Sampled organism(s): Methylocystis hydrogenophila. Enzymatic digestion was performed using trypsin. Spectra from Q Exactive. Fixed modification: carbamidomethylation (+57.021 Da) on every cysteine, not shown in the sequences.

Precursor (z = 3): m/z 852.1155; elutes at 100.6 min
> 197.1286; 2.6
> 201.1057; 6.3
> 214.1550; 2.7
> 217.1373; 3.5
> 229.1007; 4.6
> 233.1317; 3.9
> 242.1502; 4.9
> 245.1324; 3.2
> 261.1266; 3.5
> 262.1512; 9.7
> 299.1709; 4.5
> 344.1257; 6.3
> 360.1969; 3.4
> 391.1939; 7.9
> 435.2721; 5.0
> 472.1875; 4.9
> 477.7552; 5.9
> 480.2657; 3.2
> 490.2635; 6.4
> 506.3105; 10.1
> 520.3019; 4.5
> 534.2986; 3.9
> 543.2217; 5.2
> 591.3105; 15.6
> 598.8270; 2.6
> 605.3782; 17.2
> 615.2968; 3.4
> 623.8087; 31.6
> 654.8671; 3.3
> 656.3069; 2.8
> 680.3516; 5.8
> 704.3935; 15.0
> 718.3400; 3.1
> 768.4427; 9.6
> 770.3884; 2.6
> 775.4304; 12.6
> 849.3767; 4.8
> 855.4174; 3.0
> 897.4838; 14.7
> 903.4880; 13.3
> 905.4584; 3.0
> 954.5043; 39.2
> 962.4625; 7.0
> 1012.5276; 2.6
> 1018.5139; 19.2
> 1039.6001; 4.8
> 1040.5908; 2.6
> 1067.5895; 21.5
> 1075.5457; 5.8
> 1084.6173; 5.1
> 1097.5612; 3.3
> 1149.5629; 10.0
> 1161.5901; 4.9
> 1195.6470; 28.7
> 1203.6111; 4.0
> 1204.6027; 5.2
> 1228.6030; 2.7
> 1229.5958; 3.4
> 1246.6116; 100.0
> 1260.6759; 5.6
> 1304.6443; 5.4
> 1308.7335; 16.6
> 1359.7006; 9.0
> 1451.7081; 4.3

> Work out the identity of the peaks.
262.1512: y2 +SR, 391.1939: y3 +E, 490.2635: y4 +V, 591.3105: y5 +T, 704.3935: y6 +L, 775.4304: y7 +A, 903.4880: y8 +Q, 1018.5139: y9 +D, 1149.5629: y10 +M, 1246.6116: y11 +P, 623.8087: y11++, 1359.7006: y12 +L, 680.3516: y12++, 435.2721: b4, 506.3105: b5 +A, 605.3782: b6 +V, 768.4427: b7 +Y, 897.4838: b8 +E, 954.5043: b9 +G, 477.7552: b9++, 1067.5895: b10 +L, 534.2986: b10++, 1195.6470: b11 +Q, 1308.7335: b12 +L, 654.8671: b12++, 1228.6030: y11-H2O, 615.2968: y11-NH3++, 1039.6001: a10, 201.1057: int. PM-CO, 214.1550: int. LQ-CO, 229.1007: int. PM, 242.1502: int. LQ, 299.1709: int. GLQ, 344.1257: int. PMD, 472.1875: int. PMDQ, 543.2217: int. PMDQA, 656.3069: int. PMDQAL, 1229.5958: y11-H2O M+1

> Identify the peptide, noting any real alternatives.
AILHAVYEGLQLPMDQALTVESR [0.99]

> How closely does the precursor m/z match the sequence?
Referenced to the computed m/z of 852.1160, the error is -0.6 ppm.

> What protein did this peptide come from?
3-hydroxyacyl-CoA dehydrogenase (EHO51_10640, A0A3G8M6E0, Methylocystis rosea), residues 265 to 287; the same sequence is also encoded elsewhere (other genes: 1).

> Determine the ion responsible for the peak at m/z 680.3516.
The peak at m/z 680.3516 belongs to y12++, i.e. the last 12 residues (LPMDQALTVESR), charge 2+.